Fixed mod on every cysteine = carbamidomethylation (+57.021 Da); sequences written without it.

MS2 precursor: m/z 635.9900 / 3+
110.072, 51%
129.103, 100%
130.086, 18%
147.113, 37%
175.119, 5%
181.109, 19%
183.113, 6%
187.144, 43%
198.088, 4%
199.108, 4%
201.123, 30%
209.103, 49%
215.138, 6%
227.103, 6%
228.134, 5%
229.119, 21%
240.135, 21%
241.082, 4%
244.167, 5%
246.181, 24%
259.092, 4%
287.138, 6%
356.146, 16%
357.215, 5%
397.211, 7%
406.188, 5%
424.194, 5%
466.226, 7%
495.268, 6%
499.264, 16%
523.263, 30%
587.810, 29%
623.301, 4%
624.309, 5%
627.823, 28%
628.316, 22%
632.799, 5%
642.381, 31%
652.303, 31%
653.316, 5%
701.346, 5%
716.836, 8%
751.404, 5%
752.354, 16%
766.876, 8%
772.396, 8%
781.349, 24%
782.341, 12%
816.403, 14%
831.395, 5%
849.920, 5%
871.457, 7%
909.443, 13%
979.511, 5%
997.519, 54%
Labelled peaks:
  129.10 y1-H2O
  997.52 y9
  110.07 H immonium
  209.10 b2
  147.11 y1
  652.30 b7
  642.38 y6
  201.12 internal VE-CO
  523.26 b6
  246.18 y2
  781.35 b8
  229.12 internal VE
  181.11 a2
  130.09 y1-NH3
  499.26 y9++
  356.15 internal PEE
  909.44 b9
  716.84 b14++
  397.21 internal EPAV
  227.10 internal PE
  495.27 a6
  287.14 internal AGSA
  979.51 y9-H2O
  624.31 a7
  424.19 b5
  632.80 b12++
  357.22 y3-H2O
  406.19 b5-H2O
  259.09 internal EE
  623.30 internal PEEPAV
  241.08 internal EE-H2O
  199.11 internal PE-CO
Putative peptide: HAGSAVEEKPEEPAVEVK
Certainty: near certain
Alternative assignments: nothing close
PTMs: none
Molecular formula: C82H132N22O30
Calculated monoisotopic mass: 1904.9480 Da
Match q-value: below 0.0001
Source protein: Titin-like (A0A3Q7F9D4)
Location: 291-308
Protein's organism: Solanum lycopersicum
Precursor neutral mass: 1904.948 Da
Residues whose order the peaks leave open: H1-A2, G3-A5, P10-E12, P13-A14, V15-E16

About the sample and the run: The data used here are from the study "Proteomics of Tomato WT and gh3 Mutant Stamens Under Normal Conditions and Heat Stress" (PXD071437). Taxonomy: Solanum lycopersicum. Cleavage enzyme: trypsin. The peptides were measured on Q Exactive.